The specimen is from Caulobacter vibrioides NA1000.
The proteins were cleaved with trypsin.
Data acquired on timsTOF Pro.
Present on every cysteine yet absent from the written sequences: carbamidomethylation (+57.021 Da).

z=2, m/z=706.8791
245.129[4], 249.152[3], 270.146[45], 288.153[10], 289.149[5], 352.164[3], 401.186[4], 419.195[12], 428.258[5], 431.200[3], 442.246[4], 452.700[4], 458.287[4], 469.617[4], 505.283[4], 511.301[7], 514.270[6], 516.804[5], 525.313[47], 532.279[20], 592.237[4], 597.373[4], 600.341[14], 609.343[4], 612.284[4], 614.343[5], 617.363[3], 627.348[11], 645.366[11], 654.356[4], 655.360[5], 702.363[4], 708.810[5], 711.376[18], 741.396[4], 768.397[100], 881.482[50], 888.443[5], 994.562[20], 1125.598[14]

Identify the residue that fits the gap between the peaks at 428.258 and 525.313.
The interval measures 97.055 and matches proline (P), residue mass 97.053.

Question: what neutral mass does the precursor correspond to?
Subtract 1.00728 from the m/z and multiply the result by 2: 1411.744 Da.

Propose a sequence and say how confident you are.
STVMLLGGEPVGPR [99%]

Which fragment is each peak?
768.397 = y8 | 881.482 = y9 | 525.313 = y5 | 270.146 = b3-H2O | 532.279 = b5 | 994.562 = y10 | 711.376 = y7 | 1125.598 = y11 | 419.195 = b4 | 627.348 = b6-H2O | 645.366 = b6 | 288.153 = b3 | 514.270 = b5-H2O | 888.443 = b9 | 428.258 = y4 | 245.129 = internal-ML | 654.356 = y6 | 401.186 = b4-H2O | 741.396 = b8-H2O | 617.363 = a6

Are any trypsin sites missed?
It has none.

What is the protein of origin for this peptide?
Pirin-like protein CC_3178 (CC_3178, P58114), residues 234 to 247.